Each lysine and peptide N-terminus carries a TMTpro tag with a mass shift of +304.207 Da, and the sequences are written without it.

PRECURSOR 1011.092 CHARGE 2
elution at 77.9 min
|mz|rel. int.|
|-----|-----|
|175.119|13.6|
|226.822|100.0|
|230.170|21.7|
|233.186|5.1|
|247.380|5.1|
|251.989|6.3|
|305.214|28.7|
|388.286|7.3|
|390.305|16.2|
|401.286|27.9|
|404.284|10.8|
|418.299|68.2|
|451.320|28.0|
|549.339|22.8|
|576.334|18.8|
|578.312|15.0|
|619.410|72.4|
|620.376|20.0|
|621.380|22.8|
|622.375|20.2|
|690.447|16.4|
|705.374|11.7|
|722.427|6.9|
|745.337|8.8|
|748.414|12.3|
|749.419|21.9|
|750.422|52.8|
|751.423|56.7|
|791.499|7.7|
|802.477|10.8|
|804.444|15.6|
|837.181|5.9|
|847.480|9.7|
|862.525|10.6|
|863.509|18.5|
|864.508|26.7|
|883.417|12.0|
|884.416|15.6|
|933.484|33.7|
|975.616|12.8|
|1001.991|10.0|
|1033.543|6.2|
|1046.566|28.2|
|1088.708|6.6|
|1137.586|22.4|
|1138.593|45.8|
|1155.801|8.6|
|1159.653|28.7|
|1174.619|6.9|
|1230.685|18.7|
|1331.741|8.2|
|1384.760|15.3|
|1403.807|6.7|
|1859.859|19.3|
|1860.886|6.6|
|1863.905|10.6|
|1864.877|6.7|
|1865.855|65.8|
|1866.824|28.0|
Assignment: VGDEVEILATAPAK
P(correct): 99%
PTMs: only the fixed ones
Chemical formula: C78[13C]14H155N17[15N]4O28
Explained intensity: 30%
Observed mass: 2020.169 Da
Stretches of unproven order: G2-D3, P12-A13
Annotation:
305.214,cleaved tag
404.284,b_1
451.320,y_1
576.334,b_3
619.410,y_3
690.447,y_4
705.374,b_4
791.499,y_5
804.444,b_5
862.525,y_6
933.484,b_6
975.616,y_7
1046.566,b_7
1088.708,y_8
1159.653,b_8
1230.685,b_9
1331.741,b_10
1384.760,b_11-H2O
Likely also present: TGDVAVADADGFFK, 2+, precursor 1011.04. Ions: b_3 578.312, b_5 748.414, y_4 802.477, b_6 847.480, b_8 1033.543

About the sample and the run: Protease for the digest: trypsin. Instrument of acquisition: Orbitrap Fusion Lumos.